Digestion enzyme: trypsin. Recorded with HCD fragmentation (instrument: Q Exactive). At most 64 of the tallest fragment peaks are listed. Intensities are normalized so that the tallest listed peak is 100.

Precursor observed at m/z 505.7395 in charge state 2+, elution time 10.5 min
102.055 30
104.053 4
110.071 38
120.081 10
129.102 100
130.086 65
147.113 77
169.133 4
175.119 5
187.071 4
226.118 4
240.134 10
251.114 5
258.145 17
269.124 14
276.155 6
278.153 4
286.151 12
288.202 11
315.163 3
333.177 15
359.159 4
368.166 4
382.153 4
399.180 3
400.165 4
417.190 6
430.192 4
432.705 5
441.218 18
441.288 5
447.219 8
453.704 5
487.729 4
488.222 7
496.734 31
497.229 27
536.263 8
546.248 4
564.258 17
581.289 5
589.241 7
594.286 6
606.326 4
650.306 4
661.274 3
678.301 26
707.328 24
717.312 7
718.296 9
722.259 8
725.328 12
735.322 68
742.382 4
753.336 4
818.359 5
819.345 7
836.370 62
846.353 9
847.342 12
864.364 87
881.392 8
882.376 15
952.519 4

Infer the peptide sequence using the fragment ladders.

Neutral precursor mass: 1009.464 Da, from m/z 505.7395 at charge 2+.

Reading from the C-terminal end, the y series starts at water plus a proton (19.018):
y1 147.113: +128.095 = K
y2 276.155: +129.042 = E
y3 333.177: +57.022 = G
y4 447.219: +114.042 = N
y5 594.286: +147.067 = F
y6 725.328: +131.042 = M
From the final y ion to the full peptide (MH+): 285.14 = a gap that could be E + R, or V + W

The b-ion series, read from the N-terminus, with a start of 1.007 (one proton):
b2 286.151: +285.144 = a gap that could be E + R, or V + W
b3 417.190: +131.039 = M
b4 564.258: +147.068 = F
b5 678.301: +114.043 = N
b6 735.322: +57.021 = G
b7 864.364: +129.042 = E
Subtracting water and the last b ion from MH+: 128.10 = K

From these steps alone: <285.144>MFNGEK.

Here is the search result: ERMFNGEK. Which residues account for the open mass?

ER accounts for the 285.144 gap (calc. 285.144).
The whole peptide comes to 1009.465 Da, against 1009.464 measured.

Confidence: confident
Peaks accounted for:
147.11 → y1
276.16 → y2
333.18 → y3
447.22 → y4
594.29 → y5
725.33 → y6
441.22 → y7^2
286.15 → b2
417.19 → b3
564.26 → b4
678.30 → b5
735.32 → b6
368.17 → b6^2
864.36 → b7
129.10 → y1-H2O
130.09 → y1-NH3
258.15 → y2-H2O
315.16 → y3-H2O
430.19 → y4-NH3
432.71 → y7-NH3^2
269.12 → b2-NH3
399.18 → b3-H2O
400.17 → b3-NH3
546.25 → b4-H2O
661.27 → b5-NH3
717.31 → b6-H2O
718.30 → b6-NH3
359.16 → b6-H2O^2
846.35 → b7-H2O
847.34 → b7-NH3
102.06 → a1
536.26 → a4
650.31 → a5
707.33 → a6
836.37 → a7
496.73 → prec-H2O^2
497.23 → prec-NH3^2
187.07 → GE internal
104.05 → M immonium
120.08 → F immonium